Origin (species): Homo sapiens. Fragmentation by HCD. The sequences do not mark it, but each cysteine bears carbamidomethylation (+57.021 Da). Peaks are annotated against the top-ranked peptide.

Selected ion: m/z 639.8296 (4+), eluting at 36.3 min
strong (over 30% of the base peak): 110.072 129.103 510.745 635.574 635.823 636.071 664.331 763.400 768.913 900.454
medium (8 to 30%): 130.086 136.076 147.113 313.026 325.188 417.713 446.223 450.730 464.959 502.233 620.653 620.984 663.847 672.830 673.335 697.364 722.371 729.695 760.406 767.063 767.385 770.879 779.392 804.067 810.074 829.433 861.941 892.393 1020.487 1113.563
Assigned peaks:
y1 147.113
y6 664.331
y7 763.400
y8 900.454
y8^2+ 450.730
y10 1113.563
y12^2+ 663.847
y14^2+ 768.913
y16^2+ 861.941
y17^3+ 620.653
y20^3+ 767.063
y21^3+ 810.074
b5 697.364
b6^2+ 417.713
b7^2+ 446.223
b8 1020.487
b8^2+ 510.745
b11^2+ 672.830
b12^2+ 722.371
b13^2+ 779.392
b21^3+ 804.067
y1-H2O 129.103
y1-NH3 130.086
y14-NH3^2+ 760.406
b8-NH3^2+ 502.233
b13-NH3^2+ 770.879
parent-NH3^4+ 635.574
int PLN 325.188
Imm-H 110.072
Imm-Y 136.076
y17^3+ 13C 620.984
parent-NH3^4+ 13C 635.823
parent-NH3^4+ 13C2 636.071
b11^2+ 13C 673.335
Interpretation: KELYYHGEPLNVNVHVTNNSTK
Match confidence: 99%
Other possibilities: nothing close
Theoretical neutral mass: 2555.2769 Da
Error: +4.9 ppm
Matched intensity: 91%
Cleavages seen: 14 of 21
From protein: Beta-arrestin-2 (ARRB2, P32121)
Measured neutral mass: 2555.289 Da
Order not fixed by the main ion series: L3-Y5, P9-L10, T17-T21